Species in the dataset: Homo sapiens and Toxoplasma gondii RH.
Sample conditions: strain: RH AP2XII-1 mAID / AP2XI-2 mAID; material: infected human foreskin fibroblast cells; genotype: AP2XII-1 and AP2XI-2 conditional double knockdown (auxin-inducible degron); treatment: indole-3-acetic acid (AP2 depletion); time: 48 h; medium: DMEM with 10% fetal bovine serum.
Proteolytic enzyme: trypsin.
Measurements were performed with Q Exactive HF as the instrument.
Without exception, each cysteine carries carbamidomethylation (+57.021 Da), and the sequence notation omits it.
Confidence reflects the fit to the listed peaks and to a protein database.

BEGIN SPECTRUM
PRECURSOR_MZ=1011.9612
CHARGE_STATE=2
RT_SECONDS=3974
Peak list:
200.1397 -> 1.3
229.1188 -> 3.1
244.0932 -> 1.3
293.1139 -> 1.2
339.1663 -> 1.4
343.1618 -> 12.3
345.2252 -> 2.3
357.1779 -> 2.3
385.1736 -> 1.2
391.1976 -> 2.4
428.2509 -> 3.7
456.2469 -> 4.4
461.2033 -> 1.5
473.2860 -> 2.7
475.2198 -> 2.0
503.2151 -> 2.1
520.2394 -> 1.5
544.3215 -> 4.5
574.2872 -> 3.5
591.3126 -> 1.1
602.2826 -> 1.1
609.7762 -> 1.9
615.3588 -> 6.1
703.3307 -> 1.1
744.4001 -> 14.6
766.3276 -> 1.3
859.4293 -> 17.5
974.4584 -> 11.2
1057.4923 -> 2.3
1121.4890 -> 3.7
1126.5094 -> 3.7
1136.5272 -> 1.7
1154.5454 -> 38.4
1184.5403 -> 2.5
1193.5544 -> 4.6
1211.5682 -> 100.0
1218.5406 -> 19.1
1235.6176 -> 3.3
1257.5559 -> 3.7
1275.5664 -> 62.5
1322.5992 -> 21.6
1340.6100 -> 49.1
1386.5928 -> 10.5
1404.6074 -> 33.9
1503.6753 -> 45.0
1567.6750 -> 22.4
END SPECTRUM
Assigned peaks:
- y3, 345.23
- y4, 473.29
- y5, 544.32
- y6, 615.36
- y7, 744.40
- y8, 859.43
- y9, 974.46
- y10, 1121.49
- y11, 1218.54
- y11(2+), 609.78
- y12, 1275.57
- y13, 1404.61
- y14, 1567.68
- b2, 229.12
- b3, 343.16
- b4, 456.25
- y10-CH4SO, 1057.49
- y11-CH4SO, 1154.55
- y12-CH4SO, 1211.57
- y12-H2O, 1257.56
- y13-CH4SO, 1340.61
- y13-H2O, 1386.59
- y14-CH4SO, 1503.68
- b5-NH3, 602.28
- a4, 428.25
- int(EN), 244.09
- int(YE), 293.11
- int(ENL-H2O), 339.17
- int(ENL), 357.18
- int(NLY), 391.20
- int(ENLY), 520.24
Match: VENLYEGPM(+15.99)DDEAAQGIR (confident, 99%)
Monoisotopic mass: 2021.9000 Da; Precursor error: +3.9 ppm; Intensity explained: 90%; Bond coverage: 14 of 17; Protein's organism: Toxoplasma gondii